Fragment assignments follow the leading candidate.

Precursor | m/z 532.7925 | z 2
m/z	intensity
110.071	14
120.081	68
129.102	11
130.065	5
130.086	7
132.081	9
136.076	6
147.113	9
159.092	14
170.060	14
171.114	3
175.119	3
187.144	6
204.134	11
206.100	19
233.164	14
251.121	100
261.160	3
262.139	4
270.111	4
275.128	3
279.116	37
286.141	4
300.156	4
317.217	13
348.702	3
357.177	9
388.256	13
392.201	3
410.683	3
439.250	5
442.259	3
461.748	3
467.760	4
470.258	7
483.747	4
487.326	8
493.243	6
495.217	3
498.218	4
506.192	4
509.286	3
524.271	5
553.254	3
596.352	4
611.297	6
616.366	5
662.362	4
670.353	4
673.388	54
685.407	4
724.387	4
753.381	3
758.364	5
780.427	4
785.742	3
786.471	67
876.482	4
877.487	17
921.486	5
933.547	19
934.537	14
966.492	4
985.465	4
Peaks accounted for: 147.113: y1 +K, 204.134: y2 +G, 317.217: y3 +L, 388.256: y4 +A, 487.326: y5 +V, 616.366: y6 +E, 673.388: y7 +G, 786.471: y8 +L, 933.547: y9 +F, 279.116: b2 +MF, 392.201: b3 +L, 129.102: y1-H2O, 130.086: y1-NH3, 251.121: a2, 171.114: int LG, 233.164: int FL-CO, 261.160: int FL, 286.141: int GEV, 300.156: int LGE, 357.177: int GEVA, 120.081: imm(F)
Peptide: MFLGEVALGK [almost certain]
Modifications: none | Calculated monoisotopic mass: 1063.5736 Da | Precursor mass error: -3.0 ppm | Intensity explained: 65% | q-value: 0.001 | Source protein: Poly [ADP-ribose] polymerase (Parp3, A0A8I5ZLL0) | Residues: 432-441 | Organism: Rattus norvegicus | Cleavage: one end was not made by the enzyme | Stretches of unproven order: none

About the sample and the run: Origin (species): Rattus norvegicus. The sample: material: decellularized polycaprolactone fiber reinforced biotube. The protein sample was treated with trypsin for digestion. Tandem mass spectra were obtained on Orbitrap Fusion by means of HCD fragmentation.